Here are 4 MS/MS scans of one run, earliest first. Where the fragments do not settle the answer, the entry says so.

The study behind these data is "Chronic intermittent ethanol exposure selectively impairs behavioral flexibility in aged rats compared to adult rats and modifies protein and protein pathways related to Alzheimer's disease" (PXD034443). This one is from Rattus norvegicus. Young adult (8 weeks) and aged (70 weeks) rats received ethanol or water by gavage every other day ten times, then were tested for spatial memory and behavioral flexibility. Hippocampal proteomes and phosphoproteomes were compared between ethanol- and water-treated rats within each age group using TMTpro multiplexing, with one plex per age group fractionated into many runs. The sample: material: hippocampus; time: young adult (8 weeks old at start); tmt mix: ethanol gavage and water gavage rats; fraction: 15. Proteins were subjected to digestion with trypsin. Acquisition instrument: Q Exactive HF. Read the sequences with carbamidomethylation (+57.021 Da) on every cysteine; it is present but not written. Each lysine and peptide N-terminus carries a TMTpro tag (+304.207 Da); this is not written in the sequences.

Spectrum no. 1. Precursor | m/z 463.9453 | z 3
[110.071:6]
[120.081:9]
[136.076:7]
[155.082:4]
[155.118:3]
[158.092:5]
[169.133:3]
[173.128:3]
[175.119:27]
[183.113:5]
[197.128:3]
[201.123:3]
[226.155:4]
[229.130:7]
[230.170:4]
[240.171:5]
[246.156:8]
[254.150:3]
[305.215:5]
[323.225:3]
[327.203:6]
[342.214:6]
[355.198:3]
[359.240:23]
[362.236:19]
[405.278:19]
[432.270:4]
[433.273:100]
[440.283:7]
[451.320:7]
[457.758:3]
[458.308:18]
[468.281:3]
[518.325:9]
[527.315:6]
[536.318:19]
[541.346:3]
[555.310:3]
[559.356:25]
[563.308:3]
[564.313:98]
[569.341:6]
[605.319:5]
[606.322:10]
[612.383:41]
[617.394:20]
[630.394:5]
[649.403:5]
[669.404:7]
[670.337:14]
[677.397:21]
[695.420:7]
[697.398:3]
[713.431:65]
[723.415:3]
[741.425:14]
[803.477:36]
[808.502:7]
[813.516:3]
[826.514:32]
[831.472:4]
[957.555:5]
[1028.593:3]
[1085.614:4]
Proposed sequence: GAMLT[Dehydrated]ATVLAR
Match probability: 0.85
Could also be: anything else, 0.15
Mass error: +0.4 ppm | Bonds covered: 10 of 10 | Taxon: Rattus norvegicus
Ion assignments: 155.082 internal-T[Dehydrated]A; 158.092 y1-NH3; 169.133 internal-LT[Dehydrated]-CO; 173.128 internal-TV-CO; 175.119 y1; 183.113 internal-TV-H2O; 197.128 internal-LT[Dehydrated]; 201.123 internal-TV; 229.130 y2-NH3; 246.156 y2; 305.215 intact tag; 342.214 y3-NH3; 355.198 internal-T[Dehydrated]ATV; 359.240 y3; 362.236 b1; 405.278 a2; 433.273 b2; 458.308 y4; 536.318 a3; 541.346 y5-H2O; 559.356 y5; 564.313 b3; 612.383 y6-H2O; 630.394 y6; 649.403 a4; 677.397 b4; 695.420 y7-H2O; 713.431 y7; 803.477 a6; 808.502 y8-H2O; 826.514 y8; 831.472 b6; 957.555 y9; 1028.593 y10

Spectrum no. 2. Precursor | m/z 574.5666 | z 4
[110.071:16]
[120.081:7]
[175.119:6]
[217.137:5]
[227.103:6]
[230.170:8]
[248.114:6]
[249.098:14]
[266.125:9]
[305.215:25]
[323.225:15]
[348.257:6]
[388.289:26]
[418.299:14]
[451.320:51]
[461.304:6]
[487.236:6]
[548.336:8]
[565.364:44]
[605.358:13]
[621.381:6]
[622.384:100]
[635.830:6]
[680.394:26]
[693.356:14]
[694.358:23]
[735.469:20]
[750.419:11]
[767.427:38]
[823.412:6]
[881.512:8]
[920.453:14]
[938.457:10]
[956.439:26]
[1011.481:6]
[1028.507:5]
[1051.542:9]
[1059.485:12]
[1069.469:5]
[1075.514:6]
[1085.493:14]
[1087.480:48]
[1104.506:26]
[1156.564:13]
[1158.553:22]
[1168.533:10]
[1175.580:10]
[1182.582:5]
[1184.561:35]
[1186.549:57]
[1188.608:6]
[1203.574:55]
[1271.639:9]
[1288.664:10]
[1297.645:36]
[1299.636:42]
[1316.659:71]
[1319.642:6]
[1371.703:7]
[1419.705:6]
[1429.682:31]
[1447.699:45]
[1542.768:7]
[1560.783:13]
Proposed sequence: QHSN[Deamidated]SNMVIMLIGNK
Match probability: 0.55
Could also be: QHSNSN[Deamidated]MVIMLIGNK, 0.40
Ion assignments for the first candidate: 110.071 imm(H); 305.215 intact tag; 451.320 y1; 487.236 b6++; 548.336 y2-NH3; 565.364 y2; 605.358 y3-NH3; 622.384 y3; 735.469 y4; 956.439 b6-NH3; 1087.480 b7-NH3; 1104.506 b7; 1175.580 a8; 1186.549 b8-NH3; 1203.574 b8; 1288.664 a9; 1299.636 b9-NH3; 1316.659 b9; 1419.705 a10; 1429.682 b10-H2O; 1447.699 b10; 1542.768 b11-H2O; 1560.783 b11

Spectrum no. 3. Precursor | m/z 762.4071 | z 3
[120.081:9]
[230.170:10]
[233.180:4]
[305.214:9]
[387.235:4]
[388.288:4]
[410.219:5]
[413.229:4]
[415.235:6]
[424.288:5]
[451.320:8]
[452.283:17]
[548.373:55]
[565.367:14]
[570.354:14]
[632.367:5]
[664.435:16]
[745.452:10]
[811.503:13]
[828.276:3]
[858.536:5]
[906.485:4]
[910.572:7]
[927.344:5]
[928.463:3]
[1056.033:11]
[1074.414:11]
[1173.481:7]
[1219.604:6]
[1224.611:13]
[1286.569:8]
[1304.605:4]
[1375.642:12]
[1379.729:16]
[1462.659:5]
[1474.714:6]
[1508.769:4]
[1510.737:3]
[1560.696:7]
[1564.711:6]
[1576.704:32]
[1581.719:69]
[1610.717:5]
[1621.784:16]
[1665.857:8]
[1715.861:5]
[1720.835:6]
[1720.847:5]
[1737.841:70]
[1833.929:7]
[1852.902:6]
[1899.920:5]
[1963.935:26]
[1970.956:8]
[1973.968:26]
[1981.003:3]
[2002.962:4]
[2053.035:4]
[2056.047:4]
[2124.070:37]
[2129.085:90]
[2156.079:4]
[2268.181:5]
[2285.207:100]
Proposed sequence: FLVFVANFDENDPK with a sodium ion in place of a proton (+21.982 Da); the site is not settled
Match probability: 0.90
Could also be: nothing close
Taxon: Rattus norvegicus
Ion assignments: 120.081 imm(F); 305.214 intact tag; 424.288 a1; 451.320 y1; 452.283 b1; 548.373 y2; 565.367 b2; 664.435 b3; 811.503 b4; 910.572 b5; 928.463 y5; 1304.605 y8; 1375.642 y9; 1474.714 y10; 1508.769 b10; 1621.784 y11; 1720.847 y12; 1737.841 b12; 1833.929 y13; 2285.207 precursor

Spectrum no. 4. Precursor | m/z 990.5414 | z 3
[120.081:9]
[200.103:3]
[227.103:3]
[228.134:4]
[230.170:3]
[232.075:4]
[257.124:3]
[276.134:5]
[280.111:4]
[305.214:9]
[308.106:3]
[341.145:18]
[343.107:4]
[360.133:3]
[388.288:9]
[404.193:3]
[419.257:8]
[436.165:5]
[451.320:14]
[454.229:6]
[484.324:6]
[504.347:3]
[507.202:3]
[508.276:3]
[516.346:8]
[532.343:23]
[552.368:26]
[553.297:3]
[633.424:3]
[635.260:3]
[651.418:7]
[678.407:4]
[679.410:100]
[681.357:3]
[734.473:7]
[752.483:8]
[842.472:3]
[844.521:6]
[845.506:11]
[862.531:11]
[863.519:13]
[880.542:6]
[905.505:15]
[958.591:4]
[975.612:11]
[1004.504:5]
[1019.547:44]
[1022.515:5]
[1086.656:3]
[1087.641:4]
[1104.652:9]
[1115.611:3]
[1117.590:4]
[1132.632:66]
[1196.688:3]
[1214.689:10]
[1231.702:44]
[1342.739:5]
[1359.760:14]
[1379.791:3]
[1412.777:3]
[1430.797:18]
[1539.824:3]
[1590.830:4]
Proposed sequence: NLFPENLVQACFQQ[Ammonia-loss]IQTVTK
Match probability: 0.65
Could also be: NLFPENLVQACFQQIQ[Ammonia-loss]TVTK, 0.05; anything else, 0.30
Ion assignments for the first candidate: 120.081 imm(F); 200.103 internal-QA; 227.103 internal-PE; 228.134 internal-NL; 232.075 internal-AC; 276.134 internal-FQ; 280.111 internal-CF-CO; 305.214 intact tag; 308.106 internal-CF; 341.145 internal-PEN; 360.133 internal-QAC; 419.257 b1; 436.165 internal-CFQ; 451.320 y1; 454.229 internal-PENL; 504.347 a2; 507.202 internal-QACF; 532.343 b2; 552.368 y2; 553.297 internal-PENLV; 633.424 y3-H2O; 651.418 a3; 679.410 b3; 681.357 internal-PENLVQ; 734.473 y4-H2O; 752.483 y4; 862.531 y5-H2O; 863.519 y5-NH3; 880.542 y5; 905.505 b5; 975.612 y6-H2O; 1019.547 b6; 1086.656 y7-H2O; 1087.641 y7-NH3; 1104.652 y7; 1115.611 b7-NH3; 1132.632 b7; 1231.702 b8; 1342.739 b9-NH3; 1359.760 b9; 1379.791 y9; 1412.777 b10-H2O; 1430.797 b10; 1539.824 y10; 1590.830 b11